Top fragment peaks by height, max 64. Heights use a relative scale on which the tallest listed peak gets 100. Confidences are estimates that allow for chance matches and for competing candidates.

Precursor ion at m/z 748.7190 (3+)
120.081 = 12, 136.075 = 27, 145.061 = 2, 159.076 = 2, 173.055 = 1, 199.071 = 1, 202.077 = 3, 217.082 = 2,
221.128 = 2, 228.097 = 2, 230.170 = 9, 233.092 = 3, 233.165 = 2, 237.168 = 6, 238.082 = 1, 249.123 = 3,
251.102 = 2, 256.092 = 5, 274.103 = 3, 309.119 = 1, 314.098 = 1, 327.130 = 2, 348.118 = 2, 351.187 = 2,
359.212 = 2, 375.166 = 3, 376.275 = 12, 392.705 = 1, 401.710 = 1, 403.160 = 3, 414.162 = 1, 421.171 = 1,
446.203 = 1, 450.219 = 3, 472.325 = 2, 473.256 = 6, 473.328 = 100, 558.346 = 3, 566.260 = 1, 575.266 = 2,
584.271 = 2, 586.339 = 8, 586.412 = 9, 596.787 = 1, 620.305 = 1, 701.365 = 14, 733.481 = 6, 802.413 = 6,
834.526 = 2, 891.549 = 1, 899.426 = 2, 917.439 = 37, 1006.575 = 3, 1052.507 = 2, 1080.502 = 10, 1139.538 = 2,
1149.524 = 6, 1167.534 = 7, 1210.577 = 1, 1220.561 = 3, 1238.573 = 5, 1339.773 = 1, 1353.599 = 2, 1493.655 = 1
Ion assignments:
immonium F	120.081
immonium Y	136.075
internal N[Deamidated]G-CO	145.061
internal SA	159.076
internal N[Deamidated]G	173.055
internal DT-H2O	199.071
internal DT	217.082
internal TF-CO	221.128
whole tag	230.170
internal YS-H2O	233.092
y2++	237.168
internal TF	249.123
internal YS	251.102
internal SAN[Deamidated]-H2O	256.092
internal SAN[Deamidated]	274.103
b1	359.212
y1	376.275
internal N[Deamidated]GTF	421.171
b2	473.256
y2	473.328
a3	558.346
b3	586.339
y3	586.412
b4	701.365
y4	733.481
b5	802.413
y5	834.526
y6	891.549
b6-H2O	899.426
b6	917.439
y7	1006.575
a7	1052.507
b7	1080.502
a8	1139.538
b8-H2O	1149.524
b8	1167.534
a9	1210.577
b9-H2O	1220.561
b9	1238.573
b10	1353.599
b12-H2O	1493.655
Top candidate: [TMT6plex]-Q[Deamidated]NIDTDYSAN[Deamidated]GTFIPK[TMT6plex]
Posterior probability: 85%
Other contenders: [TMT6plex]-QN[Deamidated]IDTDYSAN[Deamidated]GTFIPK[TMT6plex] 15%
PTMs: a TMT 6/10/11-plex tag on the N-terminus, deamidation on Q1, deamidation on N10 and a TMT 6/10/11-plex tag on K16
Elemental formula: C94[13C]8H156N20[15N]2O34
Precursor error: -0.5 ppm
Share of listed intensity explained: 89%
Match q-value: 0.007
Measured neutral mass: 2243.135 Da

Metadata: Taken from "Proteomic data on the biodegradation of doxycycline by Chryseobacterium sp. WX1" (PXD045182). Origin (species): Chryseobacterium sp. P567. The sample: strain: WX1; material: cells; time: 24 h; medium: doxycycline degradation medium. The proteins underwent trypsin digestion. Instrument: Orbitrap Exploris 480, HCD.